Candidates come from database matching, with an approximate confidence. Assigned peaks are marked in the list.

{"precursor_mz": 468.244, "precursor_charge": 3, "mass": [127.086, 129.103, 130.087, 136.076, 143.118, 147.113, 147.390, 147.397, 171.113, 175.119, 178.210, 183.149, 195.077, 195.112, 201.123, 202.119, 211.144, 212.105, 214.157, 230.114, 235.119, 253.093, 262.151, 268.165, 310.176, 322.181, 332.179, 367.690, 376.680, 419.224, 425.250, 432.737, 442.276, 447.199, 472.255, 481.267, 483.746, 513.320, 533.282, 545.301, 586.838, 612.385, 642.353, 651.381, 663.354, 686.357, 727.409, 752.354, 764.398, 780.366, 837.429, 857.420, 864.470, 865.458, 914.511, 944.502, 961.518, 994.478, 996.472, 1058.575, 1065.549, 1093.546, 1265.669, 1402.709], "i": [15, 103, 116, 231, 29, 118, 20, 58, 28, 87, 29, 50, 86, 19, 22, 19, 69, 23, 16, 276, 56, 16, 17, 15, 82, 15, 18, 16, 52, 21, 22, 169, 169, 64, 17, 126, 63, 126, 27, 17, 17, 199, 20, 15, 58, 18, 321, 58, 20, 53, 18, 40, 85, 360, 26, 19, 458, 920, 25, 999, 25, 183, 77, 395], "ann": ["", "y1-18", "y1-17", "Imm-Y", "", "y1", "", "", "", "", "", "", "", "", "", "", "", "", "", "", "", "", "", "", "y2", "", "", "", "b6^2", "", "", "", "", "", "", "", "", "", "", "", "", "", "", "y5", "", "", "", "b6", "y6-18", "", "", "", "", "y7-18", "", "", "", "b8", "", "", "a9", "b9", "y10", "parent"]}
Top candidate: HERPTMLEVYK
Estimated confidence: confident
Modifications: none | Monoisotopic mass: 1401.7075 Da | Matched intensity: 40% | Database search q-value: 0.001 | Measured neutral mass: 1401.710 Da

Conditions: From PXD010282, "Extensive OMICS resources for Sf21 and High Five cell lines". The study's record names Spodoptera frugiperda and Trichoplusia ni. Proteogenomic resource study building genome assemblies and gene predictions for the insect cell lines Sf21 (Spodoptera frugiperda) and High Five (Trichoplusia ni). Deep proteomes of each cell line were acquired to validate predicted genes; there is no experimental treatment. Recorded for this sample: strain: High Five; material: cells; extract: tryptic peptides, high pH reversed-phase prefractionated; method: MaxQuant Andromeda peak list, HCD FTMS. Protease: trypsin. Fragments with a clear isotope pattern were recalculated as singly charged ions.